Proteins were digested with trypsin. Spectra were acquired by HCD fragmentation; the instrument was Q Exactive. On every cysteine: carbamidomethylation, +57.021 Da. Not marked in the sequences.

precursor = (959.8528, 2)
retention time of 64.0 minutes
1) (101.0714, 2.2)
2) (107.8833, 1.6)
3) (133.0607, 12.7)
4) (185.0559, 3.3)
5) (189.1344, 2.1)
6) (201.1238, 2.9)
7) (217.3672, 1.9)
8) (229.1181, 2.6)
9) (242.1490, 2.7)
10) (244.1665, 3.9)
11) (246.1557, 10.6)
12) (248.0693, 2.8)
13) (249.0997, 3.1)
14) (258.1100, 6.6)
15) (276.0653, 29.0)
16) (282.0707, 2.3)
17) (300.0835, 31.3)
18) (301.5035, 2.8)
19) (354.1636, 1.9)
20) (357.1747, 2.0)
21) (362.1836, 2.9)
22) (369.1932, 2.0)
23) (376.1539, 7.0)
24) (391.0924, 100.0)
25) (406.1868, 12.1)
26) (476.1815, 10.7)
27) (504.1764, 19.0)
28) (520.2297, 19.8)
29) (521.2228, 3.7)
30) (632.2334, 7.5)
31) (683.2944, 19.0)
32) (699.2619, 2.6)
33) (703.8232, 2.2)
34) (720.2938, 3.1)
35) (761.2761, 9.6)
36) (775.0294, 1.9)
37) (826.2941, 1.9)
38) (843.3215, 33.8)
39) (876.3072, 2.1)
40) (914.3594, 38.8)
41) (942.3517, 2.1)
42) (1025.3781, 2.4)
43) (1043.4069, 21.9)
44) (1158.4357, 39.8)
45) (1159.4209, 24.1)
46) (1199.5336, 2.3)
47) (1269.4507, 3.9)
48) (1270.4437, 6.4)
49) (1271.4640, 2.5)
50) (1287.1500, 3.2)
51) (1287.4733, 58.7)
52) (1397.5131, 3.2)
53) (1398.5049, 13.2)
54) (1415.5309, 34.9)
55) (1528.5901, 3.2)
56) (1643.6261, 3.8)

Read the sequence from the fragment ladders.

With m/z 959.8528 and charge 2+, the precursor has a neutral mass of 1917.691 Da.

We read the y series from the C-terminus, starting from water plus a proton (19.018):
y? 189.1344: +170.1166 = possibly A + V, or G + L/I (order not shown)
y? 246.1557: +57.0213 = G
y? 406.1868: +160.0311 = C(+57.02)
y? 520.2297: +114.0429 = N
y? 683.2944: +163.0647 = Y
y? 843.3215: +160.0271 = C(+57.02)
y? 914.3594: +71.0379 = A
y? 1043.4069: +129.0475 = E
y? 1158.4357: +115.0288 = D
y? 1287.4733: +129.0376 = E
y? 1415.5309: +128.0576 = Q
y? 1643.6261: +228.0952 = possibly D + L/I, or E + V, or M + P, or N + N (order not shown)
Intact peptide (MH+) less the final y ion: 275.07 = possibly C(+57.02) + D (order not shown)

b ions read from the N-terminal end; the starting point is a proton (1.007):
b2 276.0653: +275.0580 = possibly C(+57.02) + D (order not shown)
b3 391.0924: +115.0271 = D
b4 504.1764: +113.0840 = L/I
b5 632.2334: +128.0570 = Q
b6 761.2761: +129.0427 = E
b7 876.3072: +115.0311 = D

Together the steps give <gap 275.0580>DLQEDEACYNCG<gap 170.1166>, with each open stretch written as its mass. Any L could be I.

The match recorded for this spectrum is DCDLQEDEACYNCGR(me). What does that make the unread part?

275.0580 = DC(cam) (calculated 275.058)
170.1166 = R(me) (calculated 170.117)
Peptide mass: 1917.693 Da (calculated).

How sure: fairly high
Assigned peaks: Q immonium (101.0714), y1 (189.1344), int DL-CO (201.1238), int DL (229.1181), int LQ (242.1490), y2 (246.1557), a2 (248.0693), int QE (258.1100), b2 (276.0653), int DLQ (357.1747), b3 (391.0924), y3 (406.1868), a4 (476.1815), b4 (504.1764), y4 (520.2297), b5 (632.2334), y5 (683.2944), y11-H2O++ (699.2619), b6 (761.2761), y6-NH3 (826.2941), y6 (843.3215), b7 (876.3072), y7 (914.3594), y8 (1043.4069), y9 (1158.4357), y10-H2O (1269.4507), y10-NH3 (1270.4437), y10 (1287.4733), y11-H2O (1397.5131), y11-NH3 (1398.5049), y11 (1415.5309), y13 (1643.6261)